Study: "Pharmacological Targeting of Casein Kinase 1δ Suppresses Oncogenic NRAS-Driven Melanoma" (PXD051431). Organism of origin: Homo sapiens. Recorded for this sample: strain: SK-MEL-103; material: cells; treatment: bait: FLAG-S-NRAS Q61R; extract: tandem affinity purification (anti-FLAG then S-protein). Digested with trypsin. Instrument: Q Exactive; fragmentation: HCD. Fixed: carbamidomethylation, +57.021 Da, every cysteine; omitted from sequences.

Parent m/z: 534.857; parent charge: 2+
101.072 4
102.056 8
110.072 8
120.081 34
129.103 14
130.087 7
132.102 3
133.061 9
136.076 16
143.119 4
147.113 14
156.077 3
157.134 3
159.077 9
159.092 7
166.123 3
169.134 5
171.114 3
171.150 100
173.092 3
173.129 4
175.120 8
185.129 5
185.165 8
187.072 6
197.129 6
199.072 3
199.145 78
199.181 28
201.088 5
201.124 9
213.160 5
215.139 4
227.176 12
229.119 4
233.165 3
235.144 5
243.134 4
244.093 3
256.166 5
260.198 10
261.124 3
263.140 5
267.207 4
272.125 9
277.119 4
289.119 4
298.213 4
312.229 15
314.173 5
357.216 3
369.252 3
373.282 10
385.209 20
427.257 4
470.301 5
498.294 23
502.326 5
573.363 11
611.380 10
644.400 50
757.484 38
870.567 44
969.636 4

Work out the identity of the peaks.
147.113 is y_1 +K; 260.198 is y_2 +L; 373.282 is y_3 +L; 502.326 is y_4 +E; 573.363 is y_5 +A; 644.400 is y_6 +A; 757.484 is y_7 +I; 870.567 is y_8 +I; 969.636 is y_9 +V; 199.145 is b_2 +VV; 312.229 is b_3 +I; 129.103 is y_1-H2O; 130.087 is y_1-NH3; 171.150 is a_2; 157.134 is internal IA-CO; 173.092 is internal AE-CO; 185.129 is internal IA; 185.165 is internal VI-CO; 199.181 is internal II-CO; 201.088 is internal AE; 213.160 is internal VI; 215.139 is internal EL-CO; 227.176 is internal II; 243.134 is internal EL; 256.166 is internal IAA; 272.125 is internal AAE; 298.213 is internal IIA; 314.173 is internal AEL; 369.252 is internal IIAA; 385.209 is internal IAAE; 427.257 is internal AELL; 102.056 is immonium E

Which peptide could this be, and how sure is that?
VVIIAAELLK
How sure: high, 99%
Alternative assignments: nothing close

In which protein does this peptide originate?
T-complex protein 1 subunit alpha (TCP1, P17987), residues 93 to 102.

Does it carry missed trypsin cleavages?
No site was missed.